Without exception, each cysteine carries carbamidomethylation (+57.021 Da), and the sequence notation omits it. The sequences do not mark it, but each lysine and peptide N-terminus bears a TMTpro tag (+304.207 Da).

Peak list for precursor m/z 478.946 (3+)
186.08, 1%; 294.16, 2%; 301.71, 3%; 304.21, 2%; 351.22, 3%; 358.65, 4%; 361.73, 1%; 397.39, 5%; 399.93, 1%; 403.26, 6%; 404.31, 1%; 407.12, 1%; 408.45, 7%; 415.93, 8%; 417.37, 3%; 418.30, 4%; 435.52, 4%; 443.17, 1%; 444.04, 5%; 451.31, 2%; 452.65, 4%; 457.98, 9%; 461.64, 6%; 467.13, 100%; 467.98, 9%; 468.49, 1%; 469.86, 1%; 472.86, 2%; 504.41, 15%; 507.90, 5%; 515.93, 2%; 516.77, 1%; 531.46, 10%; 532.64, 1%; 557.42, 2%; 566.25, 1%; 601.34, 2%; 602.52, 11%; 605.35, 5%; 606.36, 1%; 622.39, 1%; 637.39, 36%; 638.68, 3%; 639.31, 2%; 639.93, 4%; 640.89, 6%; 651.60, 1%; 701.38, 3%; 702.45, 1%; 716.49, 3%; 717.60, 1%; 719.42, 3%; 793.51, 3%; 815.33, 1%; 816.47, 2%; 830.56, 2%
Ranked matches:
- LIANNTTVER, 99%
Elemental formula: C55[13C]7H108N16[15N]2O20 | Bond coverage: 8 of 9 | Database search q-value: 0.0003
Fragment ions:
- 304.21: y2
- 351.22: y6-H2O²⁺
- 403.26: y3
- 404.31: y3 M+1
- 415.93: b5²⁺
- 417.37: y7²⁺
- 418.30: b1
- 504.41: y4
- 507.90: b7-H2O²⁺
- 531.46: b2
- 532.64: b2 M+1
- 557.42: b8-H2O²⁺
- 602.52: b3
- 605.35: y5
- 606.36: y5 M+1
- 701.38: y6-H2O
- 702.45: y6-H2O M+1
- 716.49: b4
- 717.60: b4 M+1
- 719.42: y6
- 830.56: b5

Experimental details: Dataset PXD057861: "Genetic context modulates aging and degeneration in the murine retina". The sample comes from Mus musculus. Sample conditions: material: retina; mixed conditions: nine mouse strains at 4, 12 and 18 months, both sexes, plus pooled carrier channel. Protease used: trypsin. MS2 spectra: CID, acquired on Orbitrap Eclipse. Expect fragment mass errors of up to 0.5 m/z.